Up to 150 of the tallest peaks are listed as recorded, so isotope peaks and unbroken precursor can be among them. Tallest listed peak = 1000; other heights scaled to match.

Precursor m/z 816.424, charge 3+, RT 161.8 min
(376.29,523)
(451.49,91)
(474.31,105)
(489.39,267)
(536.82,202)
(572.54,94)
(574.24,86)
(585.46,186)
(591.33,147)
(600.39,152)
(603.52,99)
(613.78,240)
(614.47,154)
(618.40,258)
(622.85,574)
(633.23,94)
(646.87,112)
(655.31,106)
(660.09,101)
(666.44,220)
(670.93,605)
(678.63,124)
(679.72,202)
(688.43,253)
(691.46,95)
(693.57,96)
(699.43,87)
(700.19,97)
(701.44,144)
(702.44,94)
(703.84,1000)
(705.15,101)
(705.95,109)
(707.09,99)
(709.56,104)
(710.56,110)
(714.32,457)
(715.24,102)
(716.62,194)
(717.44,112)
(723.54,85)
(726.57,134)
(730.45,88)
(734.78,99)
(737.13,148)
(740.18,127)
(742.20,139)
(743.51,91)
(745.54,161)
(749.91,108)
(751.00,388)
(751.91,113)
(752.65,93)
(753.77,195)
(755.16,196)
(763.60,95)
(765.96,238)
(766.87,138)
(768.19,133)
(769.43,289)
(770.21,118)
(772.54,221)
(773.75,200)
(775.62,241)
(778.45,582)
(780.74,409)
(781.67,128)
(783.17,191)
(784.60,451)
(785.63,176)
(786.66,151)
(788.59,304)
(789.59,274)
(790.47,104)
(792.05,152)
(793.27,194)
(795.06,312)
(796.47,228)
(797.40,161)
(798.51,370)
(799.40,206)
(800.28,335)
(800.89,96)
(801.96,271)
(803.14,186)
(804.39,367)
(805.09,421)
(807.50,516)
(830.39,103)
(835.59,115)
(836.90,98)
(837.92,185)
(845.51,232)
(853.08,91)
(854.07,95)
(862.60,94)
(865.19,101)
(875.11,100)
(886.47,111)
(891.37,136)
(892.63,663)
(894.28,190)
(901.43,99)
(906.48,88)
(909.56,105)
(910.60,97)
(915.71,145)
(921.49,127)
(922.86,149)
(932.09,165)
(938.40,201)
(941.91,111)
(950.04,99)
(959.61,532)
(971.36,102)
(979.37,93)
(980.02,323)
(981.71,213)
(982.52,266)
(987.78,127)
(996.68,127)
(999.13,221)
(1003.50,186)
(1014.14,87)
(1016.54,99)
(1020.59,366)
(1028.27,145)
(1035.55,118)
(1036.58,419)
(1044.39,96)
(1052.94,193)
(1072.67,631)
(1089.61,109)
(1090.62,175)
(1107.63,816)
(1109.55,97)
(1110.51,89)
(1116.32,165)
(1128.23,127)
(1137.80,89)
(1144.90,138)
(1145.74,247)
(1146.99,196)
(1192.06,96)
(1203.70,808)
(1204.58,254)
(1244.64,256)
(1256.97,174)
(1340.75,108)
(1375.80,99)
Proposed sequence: (+229.16)-LLEMENIMHSQNC(+57.02)EIK(+229.16), 0.99
Calculated monoisotopic mass: 2446.2424 Da; Share of listed intensity explained: 33%; Protein's organism: Homo sapiens; Observed mass: 2446.250 Da; Residues the ladder does not order: L1-L2, M4-E5
Peak labels: y1+ (376.29) | y2+ (489.39) | b3+ (585.46) | y3+ (618.40) | y8++ (622.85) | b9++ (670.93) | b10++ (714.32) | y4+ (778.45) | y11++ (801.96) | b12++ (835.59) | b5+ (845.51) | y5+ (892.63) | b13++ (915.71) | y13++ (932.09) | b6+ (959.61) | b14++ (980.02) | y14++ (996.68) | y6+ (1020.59) | b15++ (1036.58) | b7+ (1072.67) | y7-H2O+ (1089.61) | y7-NH3+ (1090.62) | y7+ (1107.63) | b8+ (1203.70) | b8+ isotope (1204.58) | y8+ (1244.64) | b9+ (1340.75) | y9+ (1375.80)

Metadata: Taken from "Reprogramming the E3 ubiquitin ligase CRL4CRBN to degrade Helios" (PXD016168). The origin of the sample is Homo sapiens. Recorded for this sample: run type: fraction series; strain: Jurkat; material: cells; health: T-cell acute lymphoblastic leukemia cell line; time: 4 hours; tmt channels: vehicle (DMSO) x3, ALV1 1 µM, ALV2 1 µM; fraction: 13. The proteins were cleaved with trypsin. Recorded with CID fragmentation (instrument: Orbitrap Fusion Lumos). Fragment m/z values are accurate only to about 0.5.